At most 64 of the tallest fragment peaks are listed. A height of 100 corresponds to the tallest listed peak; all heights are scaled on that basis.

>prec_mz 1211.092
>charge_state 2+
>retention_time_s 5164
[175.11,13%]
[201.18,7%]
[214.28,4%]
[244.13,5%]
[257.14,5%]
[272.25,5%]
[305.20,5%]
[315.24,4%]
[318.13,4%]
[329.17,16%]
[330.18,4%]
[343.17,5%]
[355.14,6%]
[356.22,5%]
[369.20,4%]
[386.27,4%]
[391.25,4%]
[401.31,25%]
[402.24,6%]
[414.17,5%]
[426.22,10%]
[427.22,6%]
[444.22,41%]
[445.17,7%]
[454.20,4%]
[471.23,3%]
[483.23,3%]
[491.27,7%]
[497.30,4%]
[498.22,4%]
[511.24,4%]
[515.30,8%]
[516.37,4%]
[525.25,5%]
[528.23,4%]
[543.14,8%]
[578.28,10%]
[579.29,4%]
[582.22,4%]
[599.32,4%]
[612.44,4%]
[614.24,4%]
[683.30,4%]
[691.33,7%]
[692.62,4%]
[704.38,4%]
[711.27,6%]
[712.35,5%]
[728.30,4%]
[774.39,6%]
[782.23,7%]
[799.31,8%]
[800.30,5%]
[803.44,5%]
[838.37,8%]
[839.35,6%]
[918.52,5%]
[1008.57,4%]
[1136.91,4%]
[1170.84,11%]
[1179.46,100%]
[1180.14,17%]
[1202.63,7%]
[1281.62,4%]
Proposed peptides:
* RGDDFITLNAEQAM(+15.99)QGAADILR | strong
Theoretical neutral mass: 2420.1754 Da; Matched intensity: 26%; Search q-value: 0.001; Measured neutral mass: 2420.169 Da
Labelled peaks:
y1 175.11
b2 214.28
b3 329.17
y3 401.31
y3 M+1 402.24
b4-18 426.22
b4 444.22
b4 M+1 445.17
y4-18 498.22
b6 704.38
b8 918.52

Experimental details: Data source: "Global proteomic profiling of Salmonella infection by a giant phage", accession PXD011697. The material is from Salmonella phage SPN3US. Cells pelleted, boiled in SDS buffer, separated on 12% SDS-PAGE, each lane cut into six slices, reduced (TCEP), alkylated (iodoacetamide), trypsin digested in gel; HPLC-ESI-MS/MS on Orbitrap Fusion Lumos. Sample details: material: cells; medium: M9CA medium with glucose. Proteins were digested with trypsin. The measurements were made on Orbitrap Fusion Lumos. Expect fragment mass errors of up to 0.5 m/z.